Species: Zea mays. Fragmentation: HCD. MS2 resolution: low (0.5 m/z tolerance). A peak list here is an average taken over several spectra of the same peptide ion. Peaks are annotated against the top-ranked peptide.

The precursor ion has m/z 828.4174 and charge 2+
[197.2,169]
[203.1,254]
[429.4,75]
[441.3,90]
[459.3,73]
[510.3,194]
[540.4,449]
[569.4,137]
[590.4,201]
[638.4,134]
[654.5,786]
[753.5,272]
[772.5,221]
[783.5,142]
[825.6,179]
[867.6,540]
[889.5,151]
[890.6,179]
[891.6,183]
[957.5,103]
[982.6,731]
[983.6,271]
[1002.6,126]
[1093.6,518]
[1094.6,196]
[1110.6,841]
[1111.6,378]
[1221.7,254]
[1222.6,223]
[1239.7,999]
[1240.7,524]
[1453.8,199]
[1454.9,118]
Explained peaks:
ion	m/z
y4	540.4
y5	654.5
y6	753.5
y7	867.6
y8	982.6
y9	1110.6
y10	1239.7
y12	1453.8
b2	203.1
b9	1002.6
y9-NH3	1093.6
y10-H2O	1221.7
b7-NH3	772.5
y8 M+1	983.6
y9-NH3 M+1	1094.6
y9 M+1	1111.6
y10 M+1	1240.7
y12 M+1	1454.9
Possible identities:
1) TTTLEQDNVNFVFK | almost certain
Calculated monoisotopic mass: 1654.8203 Da
Matched intensity: 77%